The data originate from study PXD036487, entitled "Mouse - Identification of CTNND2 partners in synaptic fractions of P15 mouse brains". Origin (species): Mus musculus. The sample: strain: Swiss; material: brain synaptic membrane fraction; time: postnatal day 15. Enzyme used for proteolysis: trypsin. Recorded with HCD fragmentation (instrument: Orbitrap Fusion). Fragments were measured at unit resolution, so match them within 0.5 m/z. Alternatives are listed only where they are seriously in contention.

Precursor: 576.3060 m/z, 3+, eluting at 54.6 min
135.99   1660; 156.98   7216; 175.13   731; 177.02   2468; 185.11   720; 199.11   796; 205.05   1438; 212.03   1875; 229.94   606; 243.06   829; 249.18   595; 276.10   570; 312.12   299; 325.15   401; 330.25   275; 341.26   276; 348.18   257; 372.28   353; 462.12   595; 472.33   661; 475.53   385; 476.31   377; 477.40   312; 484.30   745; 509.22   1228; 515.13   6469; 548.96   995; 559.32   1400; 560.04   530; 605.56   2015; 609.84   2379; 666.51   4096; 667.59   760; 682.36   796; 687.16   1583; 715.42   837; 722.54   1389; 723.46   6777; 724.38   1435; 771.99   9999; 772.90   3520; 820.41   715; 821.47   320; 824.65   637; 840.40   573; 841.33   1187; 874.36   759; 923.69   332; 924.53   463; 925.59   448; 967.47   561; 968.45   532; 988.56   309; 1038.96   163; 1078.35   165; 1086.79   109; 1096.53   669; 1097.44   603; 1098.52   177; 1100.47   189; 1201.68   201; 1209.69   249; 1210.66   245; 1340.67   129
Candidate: AIPNLTSRPSPMTWR
Posterior probability: 99%
Not ruled out: none close
Calculated mass: 1725.8985 Da
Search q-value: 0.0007
Observed mass: 1725.896 Da
Order taken from the database: A1-I2, T6-R8, P9-M12, T13-W14
Annotation: a2 or y1-18 at 156.98, y1 at 175.13, b2 at 185.11, y3 at 462.12, b5 at 509.22, y13(3+) at 515.13, y10(2+) at 609.84, y11(2+) at 666.51, y12(2+) at 723.46, y13(2+) at 771.99, y7 at 874.36